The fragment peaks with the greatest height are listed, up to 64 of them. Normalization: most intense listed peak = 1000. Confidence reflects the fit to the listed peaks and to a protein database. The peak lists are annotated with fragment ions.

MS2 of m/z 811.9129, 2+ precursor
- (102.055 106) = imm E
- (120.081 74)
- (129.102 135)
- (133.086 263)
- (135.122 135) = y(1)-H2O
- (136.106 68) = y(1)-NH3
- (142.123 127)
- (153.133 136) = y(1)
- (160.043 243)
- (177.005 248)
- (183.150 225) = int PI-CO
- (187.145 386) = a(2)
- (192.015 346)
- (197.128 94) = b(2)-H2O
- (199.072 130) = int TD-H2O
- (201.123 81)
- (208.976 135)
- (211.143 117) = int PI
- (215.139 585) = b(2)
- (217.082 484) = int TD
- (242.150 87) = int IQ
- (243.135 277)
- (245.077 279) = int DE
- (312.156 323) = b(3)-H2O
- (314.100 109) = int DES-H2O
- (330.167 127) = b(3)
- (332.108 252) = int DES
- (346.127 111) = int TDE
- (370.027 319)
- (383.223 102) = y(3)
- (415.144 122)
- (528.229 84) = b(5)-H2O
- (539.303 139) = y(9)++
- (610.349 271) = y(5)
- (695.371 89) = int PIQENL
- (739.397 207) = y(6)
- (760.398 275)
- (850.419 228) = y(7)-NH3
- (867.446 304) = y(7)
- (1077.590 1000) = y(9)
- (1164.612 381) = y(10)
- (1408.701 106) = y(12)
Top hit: LTDESPIQENLTEK[Label:13C(6)]
Assignment confidence: 99%
Other contenders: none found
Elemental formula: C62[13C]6H113N17O28 | Monoisotopic mass: 1621.8142 Da | Share of listed intensity explained: 72% | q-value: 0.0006 | From protein: Telomere-associated protein RIF1 (Rif1, Q6PR54) | Organism: Mus musculus

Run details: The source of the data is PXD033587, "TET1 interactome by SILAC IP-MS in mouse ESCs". Species of origin: Mus musculus. Conditions of this sample: material: embryonic stem cells; silac mix: Tet1 FLAG IP (light) vs empty vector IP (heavy). Enzyme used for proteolysis: trypsin. Tandem mass spectra were obtained on LTQ Orbitrap Velos by means of HCD fragmentation.